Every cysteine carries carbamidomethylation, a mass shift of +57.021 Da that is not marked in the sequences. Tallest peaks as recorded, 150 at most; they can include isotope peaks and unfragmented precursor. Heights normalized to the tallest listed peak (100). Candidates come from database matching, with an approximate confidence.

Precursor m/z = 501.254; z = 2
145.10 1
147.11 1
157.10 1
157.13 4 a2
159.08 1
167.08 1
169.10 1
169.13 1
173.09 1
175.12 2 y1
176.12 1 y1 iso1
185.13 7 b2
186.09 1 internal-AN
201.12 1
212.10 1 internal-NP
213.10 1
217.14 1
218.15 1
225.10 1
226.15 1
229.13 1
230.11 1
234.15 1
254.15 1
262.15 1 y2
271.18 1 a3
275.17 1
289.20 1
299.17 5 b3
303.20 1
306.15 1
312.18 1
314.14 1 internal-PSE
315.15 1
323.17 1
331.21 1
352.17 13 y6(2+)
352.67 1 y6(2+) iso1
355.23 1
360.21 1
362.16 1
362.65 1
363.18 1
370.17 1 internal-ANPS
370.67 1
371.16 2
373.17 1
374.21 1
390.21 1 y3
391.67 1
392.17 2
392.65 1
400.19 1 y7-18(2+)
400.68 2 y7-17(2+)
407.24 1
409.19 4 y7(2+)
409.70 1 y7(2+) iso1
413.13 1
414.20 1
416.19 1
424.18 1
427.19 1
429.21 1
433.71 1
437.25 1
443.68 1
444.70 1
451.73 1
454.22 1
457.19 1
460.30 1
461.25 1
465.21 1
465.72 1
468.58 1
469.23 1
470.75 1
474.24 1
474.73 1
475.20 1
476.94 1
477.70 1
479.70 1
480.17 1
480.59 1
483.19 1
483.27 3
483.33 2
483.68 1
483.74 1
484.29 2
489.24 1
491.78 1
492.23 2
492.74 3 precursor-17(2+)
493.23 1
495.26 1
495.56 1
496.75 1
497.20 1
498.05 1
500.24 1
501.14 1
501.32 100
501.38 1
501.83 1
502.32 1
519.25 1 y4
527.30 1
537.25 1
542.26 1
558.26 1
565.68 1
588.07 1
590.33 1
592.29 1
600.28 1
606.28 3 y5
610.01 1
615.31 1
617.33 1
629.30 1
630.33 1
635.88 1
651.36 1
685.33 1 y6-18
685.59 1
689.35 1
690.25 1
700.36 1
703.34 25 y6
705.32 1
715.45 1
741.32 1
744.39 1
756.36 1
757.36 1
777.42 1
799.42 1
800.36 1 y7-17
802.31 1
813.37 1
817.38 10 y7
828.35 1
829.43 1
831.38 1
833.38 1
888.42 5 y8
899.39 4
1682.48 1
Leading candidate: LANPSEQSR [99%]
Modified residues: none
Calculated monoisotopic mass: 1000.4938 Da
Share of listed intensity explained: 33%
Bond coverage: 8 of 8
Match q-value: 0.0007
Source protein: Citrate synthase (TGME49_263130, A0A125YJE0)
Residues: 609-617
Species: Toxoplasma gondii
Precursor neutral mass: 1000.493 Da
Order not fixed by the main ion series: none

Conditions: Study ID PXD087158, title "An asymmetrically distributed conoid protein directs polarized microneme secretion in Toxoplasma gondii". The specimen is from Toxoplasma gondii ME49. Peptides were generated by digestion with trypsin.